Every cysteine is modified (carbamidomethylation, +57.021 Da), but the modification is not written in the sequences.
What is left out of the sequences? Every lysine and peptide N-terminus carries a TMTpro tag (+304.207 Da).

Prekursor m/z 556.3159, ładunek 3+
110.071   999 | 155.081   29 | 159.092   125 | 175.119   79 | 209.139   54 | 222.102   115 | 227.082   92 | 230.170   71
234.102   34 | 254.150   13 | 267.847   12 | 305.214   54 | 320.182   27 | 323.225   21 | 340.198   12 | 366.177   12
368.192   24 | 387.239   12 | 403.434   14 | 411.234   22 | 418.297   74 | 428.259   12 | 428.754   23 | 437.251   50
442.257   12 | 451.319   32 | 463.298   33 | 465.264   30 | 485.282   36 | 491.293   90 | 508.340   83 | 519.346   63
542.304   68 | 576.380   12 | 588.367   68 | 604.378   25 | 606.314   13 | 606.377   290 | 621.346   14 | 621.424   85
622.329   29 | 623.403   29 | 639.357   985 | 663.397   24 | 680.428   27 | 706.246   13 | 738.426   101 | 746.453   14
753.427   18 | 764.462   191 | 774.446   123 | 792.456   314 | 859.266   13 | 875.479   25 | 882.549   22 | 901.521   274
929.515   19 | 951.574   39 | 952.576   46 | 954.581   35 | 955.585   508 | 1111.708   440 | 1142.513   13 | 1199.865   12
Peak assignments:
y1 +R 175.119
y4 +PGV 428.259
y5 +G 485.282
y6 +G 542.304
y7 +P 639.357
y7 2+ 320.182
y8 +V 738.426
y9 +H 875.479
b1 +I 418.297
b2 +T 519.346
b3 +S 606.377
b4 +W 792.456
b5 +H 929.515
b5 2+ 465.264
y4-NH3 411.234
y7-NH3 622.329
b3-H2O 588.367
b4-H2O 774.446
a4 764.462
a5 901.521
PG internal 155.081
VPG internal 254.150
PGGPG internal 366.177
H immonium 110.071
W immonium 159.092
intact tag 305.214
Putative IDs:
1) ITSWHVPGGPGVR (99%)
Calculated monoisotopic mass: 1665.9276 Da; Mass error: -1.0 ppm; Share of listed intensity explained: 65%; Cleavages seen: 10 of 12; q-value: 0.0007

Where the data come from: Proteins were subjected to digestion with trypsin. MS instrument: Orbitrap Exploris 480. Note that fragments of known charge are reported as if singly charged.